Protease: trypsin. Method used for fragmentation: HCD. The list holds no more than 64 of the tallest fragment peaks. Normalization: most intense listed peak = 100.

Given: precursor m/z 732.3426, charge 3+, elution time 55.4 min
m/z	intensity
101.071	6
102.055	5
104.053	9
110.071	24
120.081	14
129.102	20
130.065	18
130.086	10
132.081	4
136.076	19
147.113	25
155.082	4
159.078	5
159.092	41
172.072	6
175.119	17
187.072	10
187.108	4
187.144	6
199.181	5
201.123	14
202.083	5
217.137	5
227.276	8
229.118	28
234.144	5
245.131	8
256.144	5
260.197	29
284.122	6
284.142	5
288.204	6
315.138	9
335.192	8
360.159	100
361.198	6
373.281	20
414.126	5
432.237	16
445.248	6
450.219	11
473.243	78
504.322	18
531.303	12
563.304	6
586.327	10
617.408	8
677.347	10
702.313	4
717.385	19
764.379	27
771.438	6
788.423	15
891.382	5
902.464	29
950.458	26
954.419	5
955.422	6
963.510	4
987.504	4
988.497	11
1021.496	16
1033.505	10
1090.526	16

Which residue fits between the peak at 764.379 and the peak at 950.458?
The gap equals 186.079 and corresponds to tryptophan (W), which has a residue mass of 186.079.

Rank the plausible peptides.
GETAM(ox)TINGPWAWSNIDTSK
How sure: confident

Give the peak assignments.
147.113 is y1; 234.144 is y2; 335.192 is y3; 450.219 is y4; 563.304 is y5; 677.347 is y6; 764.379 is y7; 950.458 is y8; 1021.496 is y9; 187.072 is b2; 891.382 is b9; 129.102 is y1-H2O; 130.086 is y1-NH3; 702.313 is b7-H2O; 159.078 is a2; 102.055 is imm(E); 104.053 is imm(M)

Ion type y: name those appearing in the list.
y1, y2, y3, y4, y5, y6, y7, y8 and y9.